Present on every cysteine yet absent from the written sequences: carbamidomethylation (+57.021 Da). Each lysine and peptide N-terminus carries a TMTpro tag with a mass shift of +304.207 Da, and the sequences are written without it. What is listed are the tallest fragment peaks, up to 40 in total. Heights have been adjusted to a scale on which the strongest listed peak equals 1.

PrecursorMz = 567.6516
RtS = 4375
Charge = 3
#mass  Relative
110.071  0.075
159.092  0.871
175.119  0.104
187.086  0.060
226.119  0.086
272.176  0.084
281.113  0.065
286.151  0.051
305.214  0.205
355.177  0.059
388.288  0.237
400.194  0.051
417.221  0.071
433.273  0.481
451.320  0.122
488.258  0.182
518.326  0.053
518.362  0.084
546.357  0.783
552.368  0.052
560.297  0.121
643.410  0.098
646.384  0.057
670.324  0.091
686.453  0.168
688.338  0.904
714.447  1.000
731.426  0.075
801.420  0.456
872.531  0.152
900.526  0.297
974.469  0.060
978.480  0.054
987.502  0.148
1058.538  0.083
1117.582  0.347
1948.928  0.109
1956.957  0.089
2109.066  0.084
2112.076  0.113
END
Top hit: QLPAWIEAANQR (99%)
Modifications: only the fixed ones | Precursor error: -0.0 ppm | Explained intensity: 77% | Bond coverage: 9 of 11 | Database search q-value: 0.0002 | Protein match: Nischarin (Nisch, Q4G017) | Position in protein: 618-629 | Organism: Rattus norvegicus
Ion assignments:
159.092 → immonium W
175.119 → y1
286.151 → y2-17
305.214 → cleaved tag
355.177 → internal-PAW
400.194 → y3-17
417.221 → y3
433.273 → b1
488.258 → y4
518.362 → a2
546.357 → b2
643.410 → b3
670.324 → y6-18
686.453 → a4
688.338 → y6
714.447 → b4
801.420 → y7
872.531 → a5
900.526 → b5
987.502 → y8
1058.538 → y9

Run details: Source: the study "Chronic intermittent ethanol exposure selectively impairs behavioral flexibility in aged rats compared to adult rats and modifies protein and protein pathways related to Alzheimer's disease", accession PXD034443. The sample was obtained from Rattus norvegicus. The sample: material: hippocampus; time: aged (70 weeks old at start); tmt mix: ethanol gavage and water gavage rats; fraction: 8. The digesting enzyme was trypsin. The data come from Q Exactive HF.